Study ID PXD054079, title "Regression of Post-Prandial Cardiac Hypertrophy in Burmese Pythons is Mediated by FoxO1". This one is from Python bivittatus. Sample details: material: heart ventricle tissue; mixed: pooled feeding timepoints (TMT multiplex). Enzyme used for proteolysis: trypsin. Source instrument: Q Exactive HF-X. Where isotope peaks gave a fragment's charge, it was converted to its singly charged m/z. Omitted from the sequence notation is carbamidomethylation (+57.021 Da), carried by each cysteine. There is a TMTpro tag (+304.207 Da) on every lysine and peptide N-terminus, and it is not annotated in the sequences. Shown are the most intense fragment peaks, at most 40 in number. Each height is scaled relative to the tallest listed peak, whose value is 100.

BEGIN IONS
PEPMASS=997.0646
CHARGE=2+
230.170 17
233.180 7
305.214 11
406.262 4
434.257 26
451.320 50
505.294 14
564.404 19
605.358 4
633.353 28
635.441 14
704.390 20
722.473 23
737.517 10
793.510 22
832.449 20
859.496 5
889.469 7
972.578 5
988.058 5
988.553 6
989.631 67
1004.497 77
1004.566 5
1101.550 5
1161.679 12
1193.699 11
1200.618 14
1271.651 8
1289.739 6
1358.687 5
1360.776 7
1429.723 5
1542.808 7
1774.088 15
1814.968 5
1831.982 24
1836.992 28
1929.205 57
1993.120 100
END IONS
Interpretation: EAQAQGDPVASAIK (secure)
Modified residues: only the fixed ones | Elemental formula: C74[13C]14H147N19[15N]4O28 | Calculated monoisotopic mass: 1992.1137 Da | Matched intensity: 76% | Bond coverage: 13 of 13 | Taxon: Python bivittatus | Precursor neutral mass: 1992.115 Da
Peak annotations:
* 1993.120 = precursor
* 1004.497 = b7
* 989.631 = y7
* 451.320 = y1
* 633.353 = b3
* 434.257 = b1
* 722.473 = y4
* 793.510 = y5
* 704.390 = b4
* 832.449 = b5
* 564.404 = y2
* 635.441 = y3
* 505.294 = b2
* 1200.618 = b9
* 1161.679 = y9
* 305.214 = intact tag
* 1271.651 = b10
* 1542.808 = b13
* 889.469 = b6
* 1360.776 = y11
* 988.553 = precursor-NH3++
* 1289.739 = y10
* 1101.550 = b8
* 1429.723 = b12
* 1358.687 = b11
* 988.058 = precursor-H2O++
* 406.262 = a1
* 605.358 = a3